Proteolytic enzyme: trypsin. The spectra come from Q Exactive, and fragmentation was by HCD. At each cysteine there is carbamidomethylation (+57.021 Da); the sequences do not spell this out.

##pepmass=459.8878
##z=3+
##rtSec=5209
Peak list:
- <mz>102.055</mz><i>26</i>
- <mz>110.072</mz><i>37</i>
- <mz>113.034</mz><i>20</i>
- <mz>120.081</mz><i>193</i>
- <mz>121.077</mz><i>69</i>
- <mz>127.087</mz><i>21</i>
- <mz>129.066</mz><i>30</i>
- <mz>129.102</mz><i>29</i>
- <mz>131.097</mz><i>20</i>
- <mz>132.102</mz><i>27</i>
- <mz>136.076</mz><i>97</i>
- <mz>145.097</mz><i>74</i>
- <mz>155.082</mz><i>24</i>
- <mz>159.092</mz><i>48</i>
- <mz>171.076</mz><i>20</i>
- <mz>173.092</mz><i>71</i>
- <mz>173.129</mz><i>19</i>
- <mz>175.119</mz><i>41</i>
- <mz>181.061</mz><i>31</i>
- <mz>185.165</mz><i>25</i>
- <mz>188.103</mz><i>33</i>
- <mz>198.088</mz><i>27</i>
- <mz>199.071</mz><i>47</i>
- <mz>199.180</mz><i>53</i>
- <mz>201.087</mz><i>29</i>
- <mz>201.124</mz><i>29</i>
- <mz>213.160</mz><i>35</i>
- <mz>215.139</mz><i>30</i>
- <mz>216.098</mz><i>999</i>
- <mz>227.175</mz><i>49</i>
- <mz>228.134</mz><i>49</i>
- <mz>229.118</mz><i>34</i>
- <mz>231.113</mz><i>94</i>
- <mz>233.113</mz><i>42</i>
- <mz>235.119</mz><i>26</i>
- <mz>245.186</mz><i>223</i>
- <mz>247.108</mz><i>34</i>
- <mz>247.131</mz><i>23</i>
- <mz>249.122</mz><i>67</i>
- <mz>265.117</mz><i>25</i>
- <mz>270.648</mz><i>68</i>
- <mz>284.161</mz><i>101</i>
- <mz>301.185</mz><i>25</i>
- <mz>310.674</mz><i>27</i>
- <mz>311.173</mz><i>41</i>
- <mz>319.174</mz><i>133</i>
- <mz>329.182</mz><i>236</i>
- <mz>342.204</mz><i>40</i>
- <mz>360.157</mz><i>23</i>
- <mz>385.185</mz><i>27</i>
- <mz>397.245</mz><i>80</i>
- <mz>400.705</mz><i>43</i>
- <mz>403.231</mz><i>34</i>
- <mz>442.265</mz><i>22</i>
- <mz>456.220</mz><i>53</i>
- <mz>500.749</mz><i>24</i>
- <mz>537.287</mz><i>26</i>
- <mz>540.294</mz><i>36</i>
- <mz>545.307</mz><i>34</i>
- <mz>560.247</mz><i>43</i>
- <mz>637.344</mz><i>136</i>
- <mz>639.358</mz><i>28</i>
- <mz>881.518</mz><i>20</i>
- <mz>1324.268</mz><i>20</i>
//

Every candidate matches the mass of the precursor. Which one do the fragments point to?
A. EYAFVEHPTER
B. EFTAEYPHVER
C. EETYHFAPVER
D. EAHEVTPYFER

Which one? B, EFTAEYPHVER.

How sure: fairly high
Fragment ions:
102.055,a1
110.072,immonium H
120.081,immonium F
136.076,immonium Y
175.119,y1
249.122,a2
270.648,y4²⁺
319.174,y5²⁺
360.157,b3-H2O
400.705,y6²⁺
403.231,y3
456.220,y7-H2O²⁺
500.749,y8²⁺
540.294,y4
637.344,y5